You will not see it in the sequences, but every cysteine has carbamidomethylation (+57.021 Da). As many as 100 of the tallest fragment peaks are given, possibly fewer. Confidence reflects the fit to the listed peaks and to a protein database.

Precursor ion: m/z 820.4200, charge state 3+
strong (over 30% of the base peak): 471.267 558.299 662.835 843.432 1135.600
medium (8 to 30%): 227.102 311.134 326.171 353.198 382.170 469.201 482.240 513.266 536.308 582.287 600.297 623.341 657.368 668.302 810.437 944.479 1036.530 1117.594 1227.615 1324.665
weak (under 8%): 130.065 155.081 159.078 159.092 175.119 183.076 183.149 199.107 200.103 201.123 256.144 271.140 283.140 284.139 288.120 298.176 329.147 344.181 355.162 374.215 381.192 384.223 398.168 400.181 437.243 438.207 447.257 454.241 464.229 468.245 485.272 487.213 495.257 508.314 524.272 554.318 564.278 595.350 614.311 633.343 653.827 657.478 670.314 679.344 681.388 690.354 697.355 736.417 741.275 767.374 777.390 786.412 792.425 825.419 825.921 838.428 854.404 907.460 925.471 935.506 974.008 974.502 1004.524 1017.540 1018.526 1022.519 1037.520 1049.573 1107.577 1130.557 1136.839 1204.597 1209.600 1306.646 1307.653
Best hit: EAGAALSPLPEVPPWTGEVSPAQR, probability 99%
Elemental formula: C110H171N29O35 | Calculated mass: 2458.2492 Da | Intensity explained: 82% | Protein: Natriuretic peptides A (NPPA, P01160) | Protein positions: 69-92 | Organism: Homo sapiens | Precursor neutral mass: 2458.238 Da | Stretches of unproven order: E1-A4, P10-E11, A22-Q23
Peaks accounted for: 159.078 = int TG, 159.092 = imm W, 175.119 = y(1), 183.076 = b(2)-H2O, 199.107 = int PE-CO, 200.103 = int AQ, 201.123 = int LS, 227.102 = int PE, 256.144 = int PW-CO, 271.140 = y(5)-NH3++, 284.139 = int PW, 288.120 = int TGE, 298.176 = int LSP, 311.134 = b(4)-H2O, 326.171 = int PEV, 329.147 = b(4), 374.215 = y(3), 381.192 = int PPW, 382.170 = b(5)-H2O, 400.181 = b(5), 437.243 = int PLPE, 454.241 = y(4)-NH3, 464.229 = y(9)-NH3++, 471.267 = y(4), 482.240 = int PPWT, 485.272 = a(6), 495.257 = b(6)-H2O, 513.266 = b(6), 536.308 = int PLPEV, 558.299 = y(5), 582.287 = b(7)-H2O, 600.297 = b(7), 614.311 = y(11)++, 653.827 = y(12)-H2O++, 657.368 = y(6), 662.835 = y(12)++, 668.302 = int PPWTGE, 679.344 = b(8)-H2O, 697.355 = b(8), 786.412 = y(7), 792.425 = b(9)-H2O, 810.437 = b(9), 825.419 = y(15)++, 825.921 = y(15)++ 13C, 843.432 = y(8), 944.479 = y(9), 974.008 = y(18)++, 1018.526 = b(11)-H2O, 1036.530 = b(11), 1117.594 = b(12)-H2O, 1130.557 = y(10), 1135.600 = b(12), 1209.600 = y(11)-H2O, 1227.615 = y(11), 1306.646 = y(12)-H2O, 1324.665 = y(12)

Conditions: The sample was obtained from Homo sapiens. Which fragmentation method? HCD.